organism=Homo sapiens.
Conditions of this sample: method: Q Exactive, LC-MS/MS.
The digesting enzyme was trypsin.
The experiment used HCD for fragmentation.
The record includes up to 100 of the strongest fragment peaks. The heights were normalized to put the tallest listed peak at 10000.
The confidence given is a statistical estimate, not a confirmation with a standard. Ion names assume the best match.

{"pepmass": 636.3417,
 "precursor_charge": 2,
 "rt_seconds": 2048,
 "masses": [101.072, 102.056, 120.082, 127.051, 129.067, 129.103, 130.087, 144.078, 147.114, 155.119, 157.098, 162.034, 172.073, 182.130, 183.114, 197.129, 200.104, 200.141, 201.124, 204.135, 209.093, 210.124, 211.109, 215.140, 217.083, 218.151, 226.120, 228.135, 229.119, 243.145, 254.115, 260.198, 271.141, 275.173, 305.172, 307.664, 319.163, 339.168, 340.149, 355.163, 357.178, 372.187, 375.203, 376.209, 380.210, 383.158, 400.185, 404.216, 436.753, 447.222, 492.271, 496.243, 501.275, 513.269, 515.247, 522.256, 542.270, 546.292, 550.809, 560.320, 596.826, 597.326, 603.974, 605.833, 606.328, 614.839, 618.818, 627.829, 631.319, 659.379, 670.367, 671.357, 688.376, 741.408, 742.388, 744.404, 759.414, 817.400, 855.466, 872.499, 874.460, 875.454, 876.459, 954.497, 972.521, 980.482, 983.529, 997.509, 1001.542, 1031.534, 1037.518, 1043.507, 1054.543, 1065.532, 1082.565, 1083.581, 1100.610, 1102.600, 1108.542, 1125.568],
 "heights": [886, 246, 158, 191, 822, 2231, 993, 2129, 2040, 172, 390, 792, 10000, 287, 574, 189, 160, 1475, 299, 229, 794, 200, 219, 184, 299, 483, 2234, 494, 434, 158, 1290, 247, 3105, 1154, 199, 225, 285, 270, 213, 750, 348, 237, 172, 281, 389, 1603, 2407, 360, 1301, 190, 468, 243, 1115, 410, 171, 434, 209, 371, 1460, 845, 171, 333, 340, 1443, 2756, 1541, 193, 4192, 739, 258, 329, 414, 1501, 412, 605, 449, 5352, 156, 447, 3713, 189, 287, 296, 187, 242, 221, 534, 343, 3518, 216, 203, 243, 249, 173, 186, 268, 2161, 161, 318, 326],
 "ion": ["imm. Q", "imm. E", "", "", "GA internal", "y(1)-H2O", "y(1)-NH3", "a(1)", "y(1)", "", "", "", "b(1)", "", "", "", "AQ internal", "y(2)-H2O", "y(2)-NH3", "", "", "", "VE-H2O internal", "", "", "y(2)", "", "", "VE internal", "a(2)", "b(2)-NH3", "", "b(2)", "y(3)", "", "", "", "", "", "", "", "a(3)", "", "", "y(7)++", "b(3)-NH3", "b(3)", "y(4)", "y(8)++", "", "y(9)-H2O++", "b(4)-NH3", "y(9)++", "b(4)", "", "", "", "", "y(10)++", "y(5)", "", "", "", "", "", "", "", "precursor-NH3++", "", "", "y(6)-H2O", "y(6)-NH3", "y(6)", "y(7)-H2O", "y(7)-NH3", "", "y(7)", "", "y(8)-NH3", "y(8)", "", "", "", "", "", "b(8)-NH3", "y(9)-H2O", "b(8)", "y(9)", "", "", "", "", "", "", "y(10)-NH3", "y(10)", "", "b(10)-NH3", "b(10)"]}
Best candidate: (+43.01)-QVEIAQREGAK - 99%
Theoretical neutral mass: 1270.6630 Da | Precursor error: +4.6 ppm | Cleavages seen: 10 of 10 | Species: Homo sapiens | Measured neutral mass: 1270.669 Da